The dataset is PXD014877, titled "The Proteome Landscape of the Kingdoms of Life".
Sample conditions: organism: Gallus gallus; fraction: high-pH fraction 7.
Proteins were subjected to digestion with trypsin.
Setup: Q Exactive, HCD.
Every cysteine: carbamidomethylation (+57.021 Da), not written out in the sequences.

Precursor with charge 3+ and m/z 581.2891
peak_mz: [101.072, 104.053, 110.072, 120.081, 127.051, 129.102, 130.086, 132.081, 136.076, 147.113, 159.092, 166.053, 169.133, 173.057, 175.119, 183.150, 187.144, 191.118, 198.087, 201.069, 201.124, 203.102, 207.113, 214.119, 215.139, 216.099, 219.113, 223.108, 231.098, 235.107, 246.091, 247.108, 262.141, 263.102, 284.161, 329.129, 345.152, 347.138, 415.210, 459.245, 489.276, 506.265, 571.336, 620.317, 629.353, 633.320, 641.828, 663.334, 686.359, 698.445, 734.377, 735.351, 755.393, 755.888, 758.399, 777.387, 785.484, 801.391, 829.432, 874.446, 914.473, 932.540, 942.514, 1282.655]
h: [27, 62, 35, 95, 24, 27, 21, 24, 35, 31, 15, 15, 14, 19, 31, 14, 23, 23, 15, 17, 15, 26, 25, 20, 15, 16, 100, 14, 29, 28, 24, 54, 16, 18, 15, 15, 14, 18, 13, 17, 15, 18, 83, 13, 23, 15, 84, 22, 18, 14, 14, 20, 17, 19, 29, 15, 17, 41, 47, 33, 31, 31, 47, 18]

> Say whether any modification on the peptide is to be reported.
Negative.

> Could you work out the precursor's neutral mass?
Result 1740.845 Da; calc: (m/z − 1.00728) × 3.

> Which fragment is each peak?
641.828: y11^2+
104.053: immonium M
110.072: immonium H
147.113: y1
129.102: y1-18
246.091: b2
130.086: y1-17
1282.655: y11
347.138: b3
506.265: y4
262.141: y2
329.129: b3-18
633.320: y11-17^2+
734.377: y6

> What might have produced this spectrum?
{"MNTLPSNHLLDLMDK": "99%"}

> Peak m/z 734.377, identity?
The peak at m/z 734.377 is the ion y6, which here means the last 6 residues (LDLMDK), charge 1+.

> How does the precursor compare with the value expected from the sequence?
Taking 581.2919 as the calculated m/z, the error equals -4.8 ppm.

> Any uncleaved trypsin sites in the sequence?
Count: 0.

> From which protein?
HAUS augmin like complex subunit 6 (HAUS6, A0A8V0YWI3, Gallus gallus), residues 722 to 736.